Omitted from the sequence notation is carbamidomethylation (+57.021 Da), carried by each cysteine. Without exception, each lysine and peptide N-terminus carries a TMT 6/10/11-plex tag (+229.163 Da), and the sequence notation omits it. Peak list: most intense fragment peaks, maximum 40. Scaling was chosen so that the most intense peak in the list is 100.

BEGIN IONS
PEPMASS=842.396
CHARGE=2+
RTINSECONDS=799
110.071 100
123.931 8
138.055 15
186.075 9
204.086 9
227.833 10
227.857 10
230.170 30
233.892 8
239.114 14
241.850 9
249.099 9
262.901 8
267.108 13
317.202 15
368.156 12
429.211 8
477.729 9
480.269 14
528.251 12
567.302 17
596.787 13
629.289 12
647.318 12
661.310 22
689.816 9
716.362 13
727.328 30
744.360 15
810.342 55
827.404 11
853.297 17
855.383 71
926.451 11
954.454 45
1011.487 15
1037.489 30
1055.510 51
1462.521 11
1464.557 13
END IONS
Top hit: SYSCQVTHEGSTV (0.99)
Modifications: only the fixed ones; Elemental formula: C67[13C]4H111N18[15N]O26S; Monoisotopic mass: 1682.7773 Da; Backbone bonds with an ion: 10 of 12; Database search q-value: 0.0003; Peptide ends: one end was not made by the enzyme
Fragment annotation:
110.071  imm(H)
230.170  whole tag
239.114  int TH
249.099  int HE-H2O
267.108  int HE
317.202  b1
368.156  int THE
480.269  b2
567.302  b3
596.787  b8++
629.289  y6
661.310  b9++
689.816  b10++
727.328  b4
855.383  b5
954.454  b6
1037.489  b7-H2O
1055.510  b7

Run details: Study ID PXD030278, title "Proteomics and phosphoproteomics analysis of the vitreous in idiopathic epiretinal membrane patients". The sample material stems from Homo sapiens. Sample details: material: vitreous humor. The enzyme used for digestion was trypsin. MS instrument: Orbitrap Exploris 480 | fragmentation: HCD.